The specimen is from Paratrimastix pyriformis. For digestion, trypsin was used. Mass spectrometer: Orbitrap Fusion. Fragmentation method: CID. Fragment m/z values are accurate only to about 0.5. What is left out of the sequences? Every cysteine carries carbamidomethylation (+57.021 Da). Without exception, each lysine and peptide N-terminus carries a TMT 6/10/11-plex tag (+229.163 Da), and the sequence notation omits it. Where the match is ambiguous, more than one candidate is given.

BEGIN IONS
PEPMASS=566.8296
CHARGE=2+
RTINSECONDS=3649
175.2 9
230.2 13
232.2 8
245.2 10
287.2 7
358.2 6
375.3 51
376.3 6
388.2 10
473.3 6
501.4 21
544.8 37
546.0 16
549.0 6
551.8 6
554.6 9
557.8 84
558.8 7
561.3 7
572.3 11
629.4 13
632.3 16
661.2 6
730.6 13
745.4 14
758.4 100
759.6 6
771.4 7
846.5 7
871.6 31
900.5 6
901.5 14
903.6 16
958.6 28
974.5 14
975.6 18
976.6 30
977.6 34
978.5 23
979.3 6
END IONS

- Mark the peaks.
  175.2: y1, 375.3: y3, 561.3: y5, 632.3: y6, 745.4: y7, 846.5: y8, 287.2: b1, 388.2: b2, 501.4: b3, 572.3: b4, 629.4: b5, 758.4: b6, 871.6: b7, 958.6: b8, 245.2: y2-NH3, 358.2: y3-NH3, 473.3: a3, 557.8: precursor-H2O++, 376.3: y3 iso1, 759.6: b6 iso1

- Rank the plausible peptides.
  GTIAGEISR
ID confidence: 99%
Other possibilities: nothing close

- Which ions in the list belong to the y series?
  y1, y3, y5, y6, y7 and y8.

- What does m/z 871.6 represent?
  The peak at m/z 871.6 comes from b7, that is, the first 7 residues (GTIAGEI), charge 1+.

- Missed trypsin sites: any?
  No site was missed.

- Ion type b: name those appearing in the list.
  b1, b2, b3, b4, b5, b6, b7 and b8.